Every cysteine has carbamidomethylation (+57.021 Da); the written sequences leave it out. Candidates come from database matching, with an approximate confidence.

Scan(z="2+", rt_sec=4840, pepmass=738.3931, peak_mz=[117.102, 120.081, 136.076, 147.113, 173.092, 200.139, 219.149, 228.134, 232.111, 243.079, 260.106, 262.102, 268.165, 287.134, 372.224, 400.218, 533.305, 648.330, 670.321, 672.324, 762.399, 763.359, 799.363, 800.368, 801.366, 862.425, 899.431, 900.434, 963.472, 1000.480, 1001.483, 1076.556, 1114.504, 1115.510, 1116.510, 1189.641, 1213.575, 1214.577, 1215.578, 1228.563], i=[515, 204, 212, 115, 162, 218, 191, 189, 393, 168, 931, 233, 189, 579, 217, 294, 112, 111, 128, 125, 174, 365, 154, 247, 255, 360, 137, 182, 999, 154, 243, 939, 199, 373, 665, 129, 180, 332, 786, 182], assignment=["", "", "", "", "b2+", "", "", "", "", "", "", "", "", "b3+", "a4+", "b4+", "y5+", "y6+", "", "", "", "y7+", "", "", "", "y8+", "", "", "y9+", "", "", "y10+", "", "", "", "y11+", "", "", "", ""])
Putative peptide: TANILTVDDSASIR
Estimated confidence: strong
Runners-up: none
Molecular formula: C61H106N18O24; Calculated mass: 1474.7627 Da; Error: +6.0 ppm; Matched intensity: 35%; Bonds covered: 8 of 13; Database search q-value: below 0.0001; Observed mass: 1474.772 Da
Further peaks fit a co-eluting peptide: VCVDTVESGFMTK, charge 2, m/z 736.84; its peaks: 147.11 = y1+; 260.11 = b2+; 670.32 = y6+; 799.36 = y7+; 1114.50 = y10+; 1213.58 = y11+

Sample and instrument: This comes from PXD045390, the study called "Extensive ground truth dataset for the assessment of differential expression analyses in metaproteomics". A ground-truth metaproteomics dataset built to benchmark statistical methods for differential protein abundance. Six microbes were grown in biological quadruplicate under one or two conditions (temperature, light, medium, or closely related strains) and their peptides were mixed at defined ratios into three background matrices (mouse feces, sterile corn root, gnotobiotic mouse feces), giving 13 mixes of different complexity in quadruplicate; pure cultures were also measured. Enzymatic digestion was performed using trypsin. How were the spectra acquired? On Orbitrap Exploris 480, using HCD.